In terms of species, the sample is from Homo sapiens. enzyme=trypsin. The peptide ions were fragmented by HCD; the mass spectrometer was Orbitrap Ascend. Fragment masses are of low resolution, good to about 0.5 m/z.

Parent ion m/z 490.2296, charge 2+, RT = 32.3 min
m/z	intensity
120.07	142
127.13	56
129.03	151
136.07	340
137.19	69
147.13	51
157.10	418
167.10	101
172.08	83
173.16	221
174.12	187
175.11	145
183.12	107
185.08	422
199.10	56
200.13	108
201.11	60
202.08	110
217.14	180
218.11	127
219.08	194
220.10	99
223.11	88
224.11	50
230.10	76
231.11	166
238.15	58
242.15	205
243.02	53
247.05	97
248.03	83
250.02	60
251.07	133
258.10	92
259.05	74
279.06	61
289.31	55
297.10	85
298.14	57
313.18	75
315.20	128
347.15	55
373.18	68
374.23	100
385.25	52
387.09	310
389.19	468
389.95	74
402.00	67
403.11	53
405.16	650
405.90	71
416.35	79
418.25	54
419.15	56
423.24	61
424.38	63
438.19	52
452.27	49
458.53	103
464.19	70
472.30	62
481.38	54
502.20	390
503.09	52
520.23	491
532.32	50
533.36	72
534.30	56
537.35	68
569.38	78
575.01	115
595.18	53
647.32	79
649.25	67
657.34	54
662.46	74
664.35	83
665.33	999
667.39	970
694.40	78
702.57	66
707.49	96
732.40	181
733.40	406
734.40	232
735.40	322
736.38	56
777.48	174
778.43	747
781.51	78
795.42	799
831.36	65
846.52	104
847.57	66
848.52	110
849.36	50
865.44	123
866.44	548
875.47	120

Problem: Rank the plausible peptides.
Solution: NSLYDMAR[Label:13C(6)15N(4)]
Certainty: very strong, 99%
Other contenders: none

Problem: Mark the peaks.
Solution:
Imm-Y 136.07
y1-H2O 167.10
y1 185.08
b2 202.08
y2-H2O 238.15
b3-H2O 297.10
b3 315.20
y3 387.09
y4 502.20
y4 iso1 503.09
y5-H2O 647.32
y5 665.33
y6 778.43
b7 795.42
y7 865.44

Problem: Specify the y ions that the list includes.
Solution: y1, y3, y4, y5, y6 and y7.

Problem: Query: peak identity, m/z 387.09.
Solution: The signal at m/z 387.09 is annotated y3: the last 3 residues (MAR), charge 1+.

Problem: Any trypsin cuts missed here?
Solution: None were missed.